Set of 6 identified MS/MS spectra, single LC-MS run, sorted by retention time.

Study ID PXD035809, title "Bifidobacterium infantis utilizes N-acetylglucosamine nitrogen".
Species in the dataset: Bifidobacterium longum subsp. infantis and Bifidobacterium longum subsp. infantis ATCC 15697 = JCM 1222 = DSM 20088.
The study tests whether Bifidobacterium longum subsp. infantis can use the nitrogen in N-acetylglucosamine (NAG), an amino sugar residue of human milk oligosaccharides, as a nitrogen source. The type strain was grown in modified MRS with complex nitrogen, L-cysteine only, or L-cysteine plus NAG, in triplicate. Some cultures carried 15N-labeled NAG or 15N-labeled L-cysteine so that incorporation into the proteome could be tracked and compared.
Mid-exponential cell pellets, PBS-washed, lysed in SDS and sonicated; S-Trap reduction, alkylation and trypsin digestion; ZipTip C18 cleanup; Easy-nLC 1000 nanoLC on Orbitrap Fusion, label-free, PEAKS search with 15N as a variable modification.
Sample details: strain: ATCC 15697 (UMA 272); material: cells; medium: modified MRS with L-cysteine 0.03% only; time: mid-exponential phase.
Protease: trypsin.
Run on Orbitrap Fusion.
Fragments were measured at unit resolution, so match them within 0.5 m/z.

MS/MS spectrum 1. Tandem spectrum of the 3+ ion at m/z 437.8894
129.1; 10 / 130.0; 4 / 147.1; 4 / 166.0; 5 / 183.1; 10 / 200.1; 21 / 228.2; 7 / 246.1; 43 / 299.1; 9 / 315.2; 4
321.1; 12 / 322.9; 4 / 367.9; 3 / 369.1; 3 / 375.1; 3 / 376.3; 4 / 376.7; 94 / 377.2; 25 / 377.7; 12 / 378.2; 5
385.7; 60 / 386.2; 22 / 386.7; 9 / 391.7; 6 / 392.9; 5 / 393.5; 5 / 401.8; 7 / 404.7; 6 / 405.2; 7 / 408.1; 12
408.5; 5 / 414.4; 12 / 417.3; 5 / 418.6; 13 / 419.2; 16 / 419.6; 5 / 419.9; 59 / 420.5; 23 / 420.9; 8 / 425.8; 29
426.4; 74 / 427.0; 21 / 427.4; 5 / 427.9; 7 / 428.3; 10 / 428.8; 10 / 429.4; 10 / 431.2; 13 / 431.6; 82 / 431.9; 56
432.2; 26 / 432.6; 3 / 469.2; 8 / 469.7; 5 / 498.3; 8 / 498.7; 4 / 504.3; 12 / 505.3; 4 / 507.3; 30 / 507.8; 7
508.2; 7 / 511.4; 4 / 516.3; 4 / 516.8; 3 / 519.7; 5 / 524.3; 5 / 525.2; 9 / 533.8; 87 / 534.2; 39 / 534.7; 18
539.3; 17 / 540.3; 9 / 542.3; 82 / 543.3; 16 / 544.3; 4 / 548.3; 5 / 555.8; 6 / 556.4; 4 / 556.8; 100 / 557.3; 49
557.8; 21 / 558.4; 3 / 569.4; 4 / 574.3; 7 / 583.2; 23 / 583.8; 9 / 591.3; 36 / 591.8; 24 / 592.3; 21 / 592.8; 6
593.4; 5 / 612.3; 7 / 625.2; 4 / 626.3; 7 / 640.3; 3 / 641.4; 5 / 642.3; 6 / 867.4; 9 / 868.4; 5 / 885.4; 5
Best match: AQVKDEHEEVK
Reliability: confident, 99%
Residues the ladder does not order: none
Ions assigned: y1-H2O (129.1); y1 (147.1); b2-NH3 (183.1); b2 (200.1); y2 (246.1); b3 (299.1); y5^2+ (321.1); y3 (375.1); y6^2+ (385.7); y10^3+ (414.4); parent-H2O^3+ (431.9); y4 (504.3); y4 13C (505.3); y8^2+ (507.3); b9^2+ (533.8); b5 (542.3); b5 13C (543.3); y9^2+ (556.8); b10^2+ (583.2); y5 (641.4); y7 (885.4)

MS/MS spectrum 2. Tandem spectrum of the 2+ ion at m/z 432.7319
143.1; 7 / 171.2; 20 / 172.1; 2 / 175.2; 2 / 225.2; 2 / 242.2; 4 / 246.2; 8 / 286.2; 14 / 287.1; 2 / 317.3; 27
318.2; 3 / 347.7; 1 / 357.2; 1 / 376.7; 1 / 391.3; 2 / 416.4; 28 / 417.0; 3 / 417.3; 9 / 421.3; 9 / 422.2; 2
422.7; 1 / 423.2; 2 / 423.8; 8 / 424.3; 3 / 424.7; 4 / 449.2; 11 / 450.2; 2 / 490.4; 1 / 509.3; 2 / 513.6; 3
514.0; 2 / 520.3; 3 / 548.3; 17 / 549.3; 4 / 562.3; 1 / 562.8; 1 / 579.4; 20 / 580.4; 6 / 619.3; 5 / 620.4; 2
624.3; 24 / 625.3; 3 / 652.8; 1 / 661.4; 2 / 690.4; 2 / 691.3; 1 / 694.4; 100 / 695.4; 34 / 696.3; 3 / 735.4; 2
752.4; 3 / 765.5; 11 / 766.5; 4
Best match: VADYVAAR
Reliability: confident, 99%
Residues the ladder does not order: none
Ions assigned: a2 (143.1); b2 (171.2); y1 (175.2); y2 (246.2); b3 (286.2); y3 (317.3); y4 (416.4); a4 (421.3); parent-H2O^2+ (423.8); b4 (449.2); b4 13C (450.2); a5 (520.3); b5 (548.3); b5 13C (549.3); y5 (579.4); y5 13C (580.4); b6 (619.3); b6 13C (620.4); b7 (690.4); b7 13C (691.3); y6 (694.4); y6 13C (695.4); y7 (765.5); y7 13C (766.5)

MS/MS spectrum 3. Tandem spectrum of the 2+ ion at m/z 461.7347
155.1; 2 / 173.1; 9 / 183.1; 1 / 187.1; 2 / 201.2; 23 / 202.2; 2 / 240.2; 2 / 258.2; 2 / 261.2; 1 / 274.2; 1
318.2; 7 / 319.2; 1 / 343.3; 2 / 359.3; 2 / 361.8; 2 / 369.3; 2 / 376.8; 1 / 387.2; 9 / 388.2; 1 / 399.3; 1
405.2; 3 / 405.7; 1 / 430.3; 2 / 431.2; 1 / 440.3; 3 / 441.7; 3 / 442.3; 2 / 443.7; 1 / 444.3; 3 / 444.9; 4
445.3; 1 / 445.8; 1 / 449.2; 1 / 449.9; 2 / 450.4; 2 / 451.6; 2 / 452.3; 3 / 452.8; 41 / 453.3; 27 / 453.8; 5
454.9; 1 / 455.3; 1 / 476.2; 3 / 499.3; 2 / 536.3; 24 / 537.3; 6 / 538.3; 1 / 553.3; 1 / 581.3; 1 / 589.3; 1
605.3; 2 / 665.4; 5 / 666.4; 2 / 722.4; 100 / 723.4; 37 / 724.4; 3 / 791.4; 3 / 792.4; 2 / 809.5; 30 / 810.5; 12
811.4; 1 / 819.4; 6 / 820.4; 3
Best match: LSGEAFGGGK
Reliability: confident, 99%
Residues the ladder does not order: A5-F6, G7-K10
Ions assigned: a2 (173.1); b2 (201.2); y4 (318.2); y8^2+ (361.8); b4-H2O (369.3); b4 (387.2); b4 13C (388.2); y9^2+ (405.2); a5 (430.3); b5-H2O (440.3); parent-H2O^2+ (452.8); y6 (536.3); y6 13C (537.3); b6 (605.3); y7 (665.4); y7 13C (666.4); y8 (722.4); y8 13C (723.4); y9-H2O (791.4); y9 (809.5); y9 13C (810.5)

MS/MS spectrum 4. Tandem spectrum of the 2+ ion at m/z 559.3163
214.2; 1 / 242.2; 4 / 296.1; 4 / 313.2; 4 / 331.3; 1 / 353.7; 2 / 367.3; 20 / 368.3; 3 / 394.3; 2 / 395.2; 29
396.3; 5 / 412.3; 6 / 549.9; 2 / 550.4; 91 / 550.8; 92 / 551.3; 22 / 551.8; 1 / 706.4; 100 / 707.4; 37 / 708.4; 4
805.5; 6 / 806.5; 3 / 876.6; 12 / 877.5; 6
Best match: QLAVPYDLAK
Reliability: fairly confident, 90%
Residues the ladder does not order: Q1-L2, P5-D7, L8-K10
Ions assigned: a2 (214.2); b2 (242.2); b3-NH3 (296.1); y3 (331.3); b4-H2O (394.3); b4-NH3 (395.2); b4-NH3 13C (396.3); b4 (412.3); parent-H2O^2+ (550.4); y6 (706.4); y6 13C (707.4); y7 (805.5); y7 13C (806.5); y8 (876.6); y8 13C (877.5)

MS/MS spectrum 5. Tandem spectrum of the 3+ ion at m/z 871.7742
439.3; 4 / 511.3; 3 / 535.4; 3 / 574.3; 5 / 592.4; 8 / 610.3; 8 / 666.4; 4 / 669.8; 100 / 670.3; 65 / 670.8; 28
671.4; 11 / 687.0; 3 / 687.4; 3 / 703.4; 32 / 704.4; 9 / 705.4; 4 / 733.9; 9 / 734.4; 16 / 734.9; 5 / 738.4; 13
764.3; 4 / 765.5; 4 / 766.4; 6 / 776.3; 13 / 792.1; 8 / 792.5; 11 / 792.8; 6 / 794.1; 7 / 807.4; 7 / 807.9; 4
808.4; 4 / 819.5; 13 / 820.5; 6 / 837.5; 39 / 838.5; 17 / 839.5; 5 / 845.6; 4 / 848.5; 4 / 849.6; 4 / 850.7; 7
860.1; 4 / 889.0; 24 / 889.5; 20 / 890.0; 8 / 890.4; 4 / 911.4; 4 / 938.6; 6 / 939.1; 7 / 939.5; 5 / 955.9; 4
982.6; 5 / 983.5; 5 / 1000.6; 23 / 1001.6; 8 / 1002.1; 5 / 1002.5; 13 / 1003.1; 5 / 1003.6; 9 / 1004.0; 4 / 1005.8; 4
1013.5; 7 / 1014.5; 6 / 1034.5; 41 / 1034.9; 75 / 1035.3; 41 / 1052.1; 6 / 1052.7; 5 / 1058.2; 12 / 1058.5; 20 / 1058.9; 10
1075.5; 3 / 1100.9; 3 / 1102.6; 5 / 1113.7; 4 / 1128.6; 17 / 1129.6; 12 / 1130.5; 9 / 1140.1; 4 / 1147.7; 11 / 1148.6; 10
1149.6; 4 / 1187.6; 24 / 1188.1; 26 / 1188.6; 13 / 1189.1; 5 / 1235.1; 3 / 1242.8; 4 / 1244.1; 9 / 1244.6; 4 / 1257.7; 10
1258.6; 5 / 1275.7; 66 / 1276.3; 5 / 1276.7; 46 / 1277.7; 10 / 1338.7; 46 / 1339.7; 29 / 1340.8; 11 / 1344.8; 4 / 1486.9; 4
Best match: AAGPLTVGAVYFQPIDM(+15.99)YPASMGLK
Reliability: confident, 99%
Residues the ladder does not order: A1-L5, G8-A9, M17-Y18, P19-A20, S21-K25
Ions assigned: b6 (511.3); y5 (535.4); b7-H2O (592.4); b7 (610.3); y12^2+ (669.8); b14^2+ (687.0); y7 (703.4); y7 13C (704.4); y13^2+ (733.9); b9 (738.4); y14^2+ (807.4); b10-H2O (819.5); b10-H2O 13C (820.5); b10 (837.5); b10 13C (838.5); y8-H2O (848.5); y15^2+ (889.0); y16^2+ (938.6); b11-H2O (982.6); b11 (1000.6); b11 13C (1001.6); y18^2+ (1002.5); y9 (1013.5); y19^2+ (1052.1); y20^2+ (1102.6); y10 (1128.6); y10 13C (1129.6); b12 (1147.7); b12 13C (1148.6); b13-H2O (1257.7); b13-H2O 13C (1258.6); b13 (1275.7); y12 (1338.7); y12 13C (1339.7)

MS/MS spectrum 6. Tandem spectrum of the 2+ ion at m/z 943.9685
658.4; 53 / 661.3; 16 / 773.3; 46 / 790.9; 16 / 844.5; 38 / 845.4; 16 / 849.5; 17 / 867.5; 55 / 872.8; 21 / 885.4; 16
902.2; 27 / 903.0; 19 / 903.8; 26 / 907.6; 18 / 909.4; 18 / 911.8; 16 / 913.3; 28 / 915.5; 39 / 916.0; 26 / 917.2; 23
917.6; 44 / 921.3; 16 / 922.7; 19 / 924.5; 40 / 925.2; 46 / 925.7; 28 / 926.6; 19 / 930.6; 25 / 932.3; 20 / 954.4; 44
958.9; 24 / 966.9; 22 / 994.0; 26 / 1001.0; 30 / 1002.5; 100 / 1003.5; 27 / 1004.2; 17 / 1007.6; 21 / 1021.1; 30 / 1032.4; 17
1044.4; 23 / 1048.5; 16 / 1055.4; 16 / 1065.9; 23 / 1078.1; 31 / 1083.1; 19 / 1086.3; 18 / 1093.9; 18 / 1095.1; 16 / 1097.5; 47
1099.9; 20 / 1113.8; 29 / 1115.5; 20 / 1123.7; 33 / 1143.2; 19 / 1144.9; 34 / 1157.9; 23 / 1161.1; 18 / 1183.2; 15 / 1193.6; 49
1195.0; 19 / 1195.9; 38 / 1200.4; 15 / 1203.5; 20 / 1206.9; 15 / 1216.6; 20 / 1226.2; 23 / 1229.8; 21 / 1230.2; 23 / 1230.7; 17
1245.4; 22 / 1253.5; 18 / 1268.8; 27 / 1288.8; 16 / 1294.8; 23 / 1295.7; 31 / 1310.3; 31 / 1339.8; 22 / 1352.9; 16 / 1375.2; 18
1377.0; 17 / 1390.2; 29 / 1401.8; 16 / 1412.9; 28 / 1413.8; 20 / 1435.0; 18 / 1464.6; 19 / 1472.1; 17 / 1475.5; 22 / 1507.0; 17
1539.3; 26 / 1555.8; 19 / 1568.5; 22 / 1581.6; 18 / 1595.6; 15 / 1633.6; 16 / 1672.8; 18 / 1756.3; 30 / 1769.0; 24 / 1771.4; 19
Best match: DQIAATATISAADPEVGEK
Reliability: fairly confident, 90%
Residues the ladder does not order: D1-A7, P14-K19
Ions assigned: y6 (658.4); y7 (773.3); y8 (844.5); y8 13C (845.4); b9-H2O (867.5); y9 (915.5); y10 (1002.5); y10 13C (1003.5); y11 (1115.5); y12 (1216.6)